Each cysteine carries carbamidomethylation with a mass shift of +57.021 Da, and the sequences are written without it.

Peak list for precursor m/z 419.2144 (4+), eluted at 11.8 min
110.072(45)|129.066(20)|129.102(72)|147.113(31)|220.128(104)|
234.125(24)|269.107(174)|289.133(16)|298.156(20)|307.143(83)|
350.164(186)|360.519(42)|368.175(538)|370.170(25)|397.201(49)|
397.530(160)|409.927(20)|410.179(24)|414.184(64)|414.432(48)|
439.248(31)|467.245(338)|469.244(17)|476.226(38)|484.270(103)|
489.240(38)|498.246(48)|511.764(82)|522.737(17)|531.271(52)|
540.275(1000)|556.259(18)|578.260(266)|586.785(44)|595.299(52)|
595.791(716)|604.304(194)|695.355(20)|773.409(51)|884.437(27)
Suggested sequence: HMVVQGGNRPYKCK
Probability: 99%
Elemental formula: C71H116N24O19S2
Bonds covered: 8 of 13
Order not fixed by the main ion series: H1-M2, G7-R9, P10-K12
Marked peaks: H immonium at 110.072, y1-H2O at 129.102, y1 at 147.113, b4(2+) at 234.125, b2 at 269.107, y2-H2O at 289.133, b5(2+) at 298.156, y2 at 307.143, b3-H2O at 350.164, y9(3+) at 360.519, b3 at 368.175, a4 at 439.248, b4 at 467.245, y8(2+) at 511.764, int NRPY at 531.271, y9(2+) at 540.275, b5 at 595.299, y10-NH3(2+) at 595.791, y10(2+) at 604.304, y5 at 695.355

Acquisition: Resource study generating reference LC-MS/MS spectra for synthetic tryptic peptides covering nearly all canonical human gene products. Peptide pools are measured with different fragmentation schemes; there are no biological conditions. Experimental condition: run type: standard. The fragments were produced by HCD. Material: synthetic peptides.